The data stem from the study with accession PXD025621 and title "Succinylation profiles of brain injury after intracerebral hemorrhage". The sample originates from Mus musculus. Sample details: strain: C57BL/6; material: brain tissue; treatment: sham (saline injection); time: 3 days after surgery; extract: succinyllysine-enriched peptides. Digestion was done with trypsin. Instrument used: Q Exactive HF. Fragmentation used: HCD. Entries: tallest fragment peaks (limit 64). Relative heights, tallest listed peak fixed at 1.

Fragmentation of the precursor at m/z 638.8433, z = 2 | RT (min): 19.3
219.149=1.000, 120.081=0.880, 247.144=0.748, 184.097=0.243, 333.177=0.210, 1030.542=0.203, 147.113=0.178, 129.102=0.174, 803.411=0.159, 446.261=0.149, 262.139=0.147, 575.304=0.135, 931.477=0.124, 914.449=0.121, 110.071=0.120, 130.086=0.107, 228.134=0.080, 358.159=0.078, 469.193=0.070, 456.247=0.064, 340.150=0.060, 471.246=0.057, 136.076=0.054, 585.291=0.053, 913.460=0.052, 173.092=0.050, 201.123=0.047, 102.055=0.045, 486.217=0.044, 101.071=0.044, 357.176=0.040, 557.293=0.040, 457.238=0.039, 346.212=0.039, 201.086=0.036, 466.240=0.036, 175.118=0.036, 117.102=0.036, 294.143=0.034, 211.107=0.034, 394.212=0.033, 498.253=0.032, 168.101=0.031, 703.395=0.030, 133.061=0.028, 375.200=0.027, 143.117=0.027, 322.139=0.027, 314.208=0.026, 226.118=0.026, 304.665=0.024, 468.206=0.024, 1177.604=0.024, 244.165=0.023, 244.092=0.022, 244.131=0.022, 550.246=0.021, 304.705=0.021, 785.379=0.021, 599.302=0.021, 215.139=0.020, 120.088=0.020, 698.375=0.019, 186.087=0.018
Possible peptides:
- VFVQK[Succinyl]EIADK, 99%
Modified residues: succinylation on K5
Precursor error: +0.8 ppm
Bond coverage: 9 of 9
Source protein: 4-trimethylaminobutyraldehyde dehydrogenase (Aldh9a1, Q9JLJ2)
Position in protein: 294-303
Protein's organism: Mus musculus
Precursor neutral mass: 1275.672 Da
Fragment ions:
imm(Q): 101.071
imm(E): 102.055
imm(F): 120.081
y1-H2O: 129.102
y1-NH3: 130.086
y1: 147.113
a2: 219.149
internal-VQ: 228.134
y2-H2O: 244.131
b2: 247.144
y2: 262.139
y3: 333.177
internal-K[Succinyl]E-H2O: 340.150
b3: 346.212
internal-QK[Succinyl]: 357.176
internal-K[Succinyl]E: 358.159
internal-FVQ: 375.200
y4: 446.261
internal-VQK[Succinyl]: 456.247
y7^2+: 466.240
internal-QK[Succinyl]E-H2O: 468.206
internal-K[Succinyl]EI: 471.246
internal-QK[Succinyl]E: 486.217
y5-H2O: 557.293
y5: 575.304
internal-VQK[Succinyl]E: 585.291
internal-QK[Succinyl]EI: 599.302
y6: 803.411
y7-H2O: 913.460
y7-NH3: 914.449
y7: 931.477
y8: 1030.542
y9: 1177.604